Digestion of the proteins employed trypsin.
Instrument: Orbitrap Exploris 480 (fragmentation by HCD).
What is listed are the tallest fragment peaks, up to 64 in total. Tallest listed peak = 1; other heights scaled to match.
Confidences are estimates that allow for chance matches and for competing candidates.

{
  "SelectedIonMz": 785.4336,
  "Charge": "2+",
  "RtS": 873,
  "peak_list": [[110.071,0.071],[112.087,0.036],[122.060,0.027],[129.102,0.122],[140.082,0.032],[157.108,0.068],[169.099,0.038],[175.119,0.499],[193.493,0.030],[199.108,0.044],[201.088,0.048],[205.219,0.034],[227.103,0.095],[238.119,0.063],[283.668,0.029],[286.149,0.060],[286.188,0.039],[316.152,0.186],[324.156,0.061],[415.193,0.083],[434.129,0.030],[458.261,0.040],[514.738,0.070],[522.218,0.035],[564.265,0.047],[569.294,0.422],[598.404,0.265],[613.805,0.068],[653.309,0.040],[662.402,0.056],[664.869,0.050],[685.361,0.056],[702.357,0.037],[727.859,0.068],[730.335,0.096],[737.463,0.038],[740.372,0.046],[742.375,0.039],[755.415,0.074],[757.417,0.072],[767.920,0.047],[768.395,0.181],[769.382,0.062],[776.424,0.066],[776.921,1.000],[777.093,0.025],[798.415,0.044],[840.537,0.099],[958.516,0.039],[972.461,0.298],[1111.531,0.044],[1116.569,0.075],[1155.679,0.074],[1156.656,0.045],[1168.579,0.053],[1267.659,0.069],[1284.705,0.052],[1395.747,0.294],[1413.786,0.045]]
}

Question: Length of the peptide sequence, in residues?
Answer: 13 residues.

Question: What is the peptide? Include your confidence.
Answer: REESVEIEPVVKR [99%]

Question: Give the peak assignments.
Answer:
immonium R-NH3 112.087
y1-H2O 157.108
y1 175.119
internal EP-CO 199.108
internal EP 227.103
b2 286.149
y2-NH3 286.188
internal ESV 316.152
b3 415.193
y5 598.404
b6 730.335
precursor-H2O²⁺ 776.424
precursor-NH3²⁺ 776.921
y7 840.537
b8 972.461
y10 1155.679
b10 1168.579
b11 1267.659
y11 1284.705
b12 1395.747
y12 1413.786

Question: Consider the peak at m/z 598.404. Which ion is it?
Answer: Ion: y5. m/z: 598.404. Corresponds to the last 5 residues (PVVKR), charge 1+.

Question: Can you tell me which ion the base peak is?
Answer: m/z 776.921 is due to precursor-NH3²⁺, that is, the whole peptide after loss of ammonia.